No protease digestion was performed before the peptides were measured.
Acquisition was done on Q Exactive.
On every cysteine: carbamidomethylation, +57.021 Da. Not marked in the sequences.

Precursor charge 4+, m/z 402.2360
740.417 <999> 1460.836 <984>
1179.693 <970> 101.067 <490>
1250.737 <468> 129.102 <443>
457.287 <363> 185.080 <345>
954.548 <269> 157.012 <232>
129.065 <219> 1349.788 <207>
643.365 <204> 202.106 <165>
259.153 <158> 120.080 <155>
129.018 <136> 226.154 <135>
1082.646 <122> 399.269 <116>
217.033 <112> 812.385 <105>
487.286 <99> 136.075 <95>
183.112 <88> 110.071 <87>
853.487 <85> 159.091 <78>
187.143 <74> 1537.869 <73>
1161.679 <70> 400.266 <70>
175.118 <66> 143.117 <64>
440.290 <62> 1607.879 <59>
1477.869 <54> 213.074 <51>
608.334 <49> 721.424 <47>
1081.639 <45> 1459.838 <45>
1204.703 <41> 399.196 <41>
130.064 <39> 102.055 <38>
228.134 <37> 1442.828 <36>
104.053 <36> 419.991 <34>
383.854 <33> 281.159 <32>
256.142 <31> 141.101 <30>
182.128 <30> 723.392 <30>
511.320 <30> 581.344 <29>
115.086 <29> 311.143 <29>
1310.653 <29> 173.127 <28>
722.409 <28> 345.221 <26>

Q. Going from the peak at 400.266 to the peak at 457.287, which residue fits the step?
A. The two peaks differ by 57.021; this matches glycine (G), residue mass 57.021.

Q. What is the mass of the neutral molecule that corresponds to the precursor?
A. A neutral mass of 1604.915 Da follows from (m/z − 1.00728) × 4.

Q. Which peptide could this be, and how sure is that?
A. GAQVAPKTLPWGPKR, confident

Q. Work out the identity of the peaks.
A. [(175.118, "y1"), (400.266, "y3"), (457.287, "y4"), (643.365, "y5"), (740.417, "y6"), (954.548, "y8"), (1082.646, "y9"), (1179.693, "y10"), (1250.737, "y11"), (1349.788, "y12"), (1477.869, "y13"), (129.065, "b2"), (723.392, "y6-NH3"), (1161.679, "y10-H2O"), (581.344, "y10-H2O++"), (1459.838, "y13-H2O"), (1460.836, "y13-NH3"), (226.154, "internal PK"), (228.134, "internal QV"), (159.091, "immonium W")]

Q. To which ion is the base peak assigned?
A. The signal at m/z 740.417 corresponds to y6, namely the last 6 residues (PWGPKR), charge 1+.

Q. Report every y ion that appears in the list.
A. y1, y3, y4, y5, y6, y8, y9, y10, y11, y12 and y13.

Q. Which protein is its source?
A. Vigilin (Hdlbp, Q8VDJ3), residues 1254 to 1268.